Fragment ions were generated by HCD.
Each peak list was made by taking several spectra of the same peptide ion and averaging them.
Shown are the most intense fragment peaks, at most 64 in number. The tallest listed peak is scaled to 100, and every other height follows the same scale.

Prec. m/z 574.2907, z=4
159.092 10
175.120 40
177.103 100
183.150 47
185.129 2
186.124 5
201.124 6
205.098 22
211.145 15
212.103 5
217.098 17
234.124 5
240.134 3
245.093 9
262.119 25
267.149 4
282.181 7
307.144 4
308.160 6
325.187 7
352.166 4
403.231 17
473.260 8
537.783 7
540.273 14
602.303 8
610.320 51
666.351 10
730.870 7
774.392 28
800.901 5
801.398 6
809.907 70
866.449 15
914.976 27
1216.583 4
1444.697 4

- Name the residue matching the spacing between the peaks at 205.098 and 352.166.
  Between the peaks lies a gap of 147.068, matching phenylalanine (F), for which the residue mass is 147.068.

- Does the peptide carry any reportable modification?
  No, none.

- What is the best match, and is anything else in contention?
  GFFNPIASEKEEGTRLDLDR (prob. 99%)

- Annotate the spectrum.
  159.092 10 unassigned
175.120 40 y1
177.103 100 a2
183.150 47 int PI-CO
185.129 2 int IA
186.124 5 unassigned
201.124 6 unassigned
205.098 22 b2
211.145 15 int PI
212.103 5 int NP
217.098 17 unassigned
234.124 5 int FN-CO
240.134 3 unassigned
245.093 9 unassigned
262.119 25 int FN
267.149 4 unassigned
282.181 7 int PIA
307.144 4 unassigned
308.160 6 unassigned
325.187 7 int NPI
352.166 4 b3
403.231 17 y3
473.260 8 y8(2+)
537.783 7 y9(2+)
540.273 14 y14(3+)
602.303 8 y10(2+)
610.320 51 y16(3+)
666.351 10 y11(2+)
730.870 7 y12(2+)
774.392 28 y13(2+)
800.901 5 y14-H2O(2+)
801.398 6 y14-NH3(2+)
809.907 70 y14(2+)
866.449 15 y15(2+)
914.976 27 y16(2+)
1216.583 4 unassigned
1444.697 4 unassigned